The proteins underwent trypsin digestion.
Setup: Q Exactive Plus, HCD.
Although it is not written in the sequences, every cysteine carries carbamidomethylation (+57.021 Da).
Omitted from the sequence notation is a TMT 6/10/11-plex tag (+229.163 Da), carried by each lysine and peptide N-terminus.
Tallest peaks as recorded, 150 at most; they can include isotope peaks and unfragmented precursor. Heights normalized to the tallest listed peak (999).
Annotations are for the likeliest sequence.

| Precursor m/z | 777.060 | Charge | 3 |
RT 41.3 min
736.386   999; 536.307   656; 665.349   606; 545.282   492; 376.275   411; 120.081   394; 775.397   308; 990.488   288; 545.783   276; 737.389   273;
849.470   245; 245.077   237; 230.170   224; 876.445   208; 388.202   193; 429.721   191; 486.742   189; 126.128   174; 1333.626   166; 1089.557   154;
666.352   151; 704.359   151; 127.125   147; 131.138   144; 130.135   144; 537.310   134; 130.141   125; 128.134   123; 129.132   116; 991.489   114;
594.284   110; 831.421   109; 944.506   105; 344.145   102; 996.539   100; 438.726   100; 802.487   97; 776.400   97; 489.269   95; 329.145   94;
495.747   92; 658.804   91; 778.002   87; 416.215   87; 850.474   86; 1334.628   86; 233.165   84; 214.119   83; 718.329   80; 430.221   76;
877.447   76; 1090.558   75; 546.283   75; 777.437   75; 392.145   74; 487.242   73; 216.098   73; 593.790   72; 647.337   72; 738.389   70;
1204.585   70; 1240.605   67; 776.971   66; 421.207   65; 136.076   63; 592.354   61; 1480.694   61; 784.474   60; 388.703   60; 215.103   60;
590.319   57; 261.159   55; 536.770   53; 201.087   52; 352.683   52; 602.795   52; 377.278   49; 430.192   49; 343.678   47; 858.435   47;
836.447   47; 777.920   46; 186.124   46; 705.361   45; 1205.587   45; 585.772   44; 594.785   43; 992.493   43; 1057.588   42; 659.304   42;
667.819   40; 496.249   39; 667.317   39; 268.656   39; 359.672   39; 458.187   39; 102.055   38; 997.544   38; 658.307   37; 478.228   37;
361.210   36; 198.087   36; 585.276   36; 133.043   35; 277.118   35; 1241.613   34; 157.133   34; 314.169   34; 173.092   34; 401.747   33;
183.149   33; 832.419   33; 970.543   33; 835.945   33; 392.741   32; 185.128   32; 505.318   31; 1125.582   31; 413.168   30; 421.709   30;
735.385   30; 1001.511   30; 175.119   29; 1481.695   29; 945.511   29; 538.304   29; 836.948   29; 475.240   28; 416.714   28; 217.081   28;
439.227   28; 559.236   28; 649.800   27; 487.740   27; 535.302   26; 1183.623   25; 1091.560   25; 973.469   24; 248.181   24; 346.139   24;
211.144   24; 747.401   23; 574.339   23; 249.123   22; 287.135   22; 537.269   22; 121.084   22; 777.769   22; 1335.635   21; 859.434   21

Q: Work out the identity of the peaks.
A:
y1: 376.275
y2: 536.307
y2^2+: 268.656
y3: 665.349
y4: 736.386
y5: 849.470
y6: 996.539
y7: 1125.582
y8: 1240.605
b1: 361.210
b2: 489.269
b3: 590.319
b4: 704.359
b5: 775.397
b6: 876.445
b7: 990.488
b8: 1089.557
b9: 1204.585
b10: 1333.626
b11: 1480.694
y3-18: 647.337
b6-18: 858.435
b7-17: 973.469
a5: 747.401
int IA-28: 157.133
int AT: 173.092
int IA: 185.128
int NV-28: 186.124
int TN-18: 198.087
int AE: 201.087
int NV: 214.119
int VD: 215.103
int TN: 216.098
int DE-28: 217.081
int FI-28: 233.165
int DE: 245.077
int EF-28: 249.123
int FI: 261.159
int EF: 277.118
int TNA: 287.135
int IAE: 314.169
int NVD: 329.145
int VDE: 344.145
int DEF: 392.145
int TNVD: 430.192
int NVDE: 458.187
imm. E: 102.055
imm. F: 120.081
imm. C(cam): 133.043
whole tag: 230.170
tag reporter: 126.128
tag reporter: 127.125
tag reporter: 128.134
tag reporter: 129.132
tag reporter: 130.135
tag reporter: 130.141
tag reporter: 131.138
imm. F isotope: 121.084
y1 isotope: 377.278
y2 isotope: 537.310
y3 isotope: 666.352
b4 isotope: 705.361
y4 isotope: 737.389
y4 2nd isotope: 738.389
b5 isotope: 776.400
y5 isotope: 850.474
b6-18 isotope: 859.434
b6 isotope: 877.447
b7 isotope: 991.489
b7 2nd isotope: 992.493
y6 isotope: 997.544
b8 isotope: 1090.558
b8 2nd isotope: 1091.560
b9 isotope: 1205.587
y8 isotope: 1241.613
b10 isotope: 1334.628
b10 2nd isotope: 1335.635
b11 isotope: 1481.695

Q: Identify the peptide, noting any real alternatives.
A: MQTNATNVDEFIAECK
Certainty: 0.99
Could also be: none